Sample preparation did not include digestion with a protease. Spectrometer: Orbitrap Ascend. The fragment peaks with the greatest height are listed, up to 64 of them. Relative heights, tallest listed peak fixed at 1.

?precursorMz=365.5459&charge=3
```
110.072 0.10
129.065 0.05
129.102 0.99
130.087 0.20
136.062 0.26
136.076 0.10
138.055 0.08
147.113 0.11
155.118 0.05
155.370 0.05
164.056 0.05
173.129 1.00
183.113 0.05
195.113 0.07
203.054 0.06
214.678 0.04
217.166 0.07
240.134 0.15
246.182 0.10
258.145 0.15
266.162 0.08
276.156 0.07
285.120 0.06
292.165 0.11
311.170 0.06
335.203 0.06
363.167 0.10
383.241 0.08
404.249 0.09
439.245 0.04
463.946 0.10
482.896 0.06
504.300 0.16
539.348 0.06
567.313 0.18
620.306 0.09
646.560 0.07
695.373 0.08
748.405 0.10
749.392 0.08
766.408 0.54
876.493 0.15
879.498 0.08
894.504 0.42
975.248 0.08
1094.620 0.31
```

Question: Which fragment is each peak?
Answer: 129.102 y1-H2O | 130.087 y1-NH3 | 136.076 imm(Y) | 147.113 y1 | 173.129 a2 | 183.113 b2-H2O | 258.145 y2-H2O | 276.156 y2 | 292.165 int. YK | 363.167 int. AQY | 404.249 y3 | 439.245 y7-NH3²⁺ | 504.300 y8²⁺ | 567.313 y4 | 695.373 y5 | 748.405 y6-H2O | 749.392 y6-NH3 | 766.408 y6 | 876.493 y7-H2O | 894.504 y7 | 1094.620 p

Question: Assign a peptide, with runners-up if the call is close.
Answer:
- SLKAQYKEK [99%]

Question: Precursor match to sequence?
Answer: The expected m/z is 365.5450, making the error +2.5 ppm.

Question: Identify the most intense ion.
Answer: You are looking at a2 at m/z 173.129, which corresponds to the first 2 residues (SL), charge 1+, minus CO.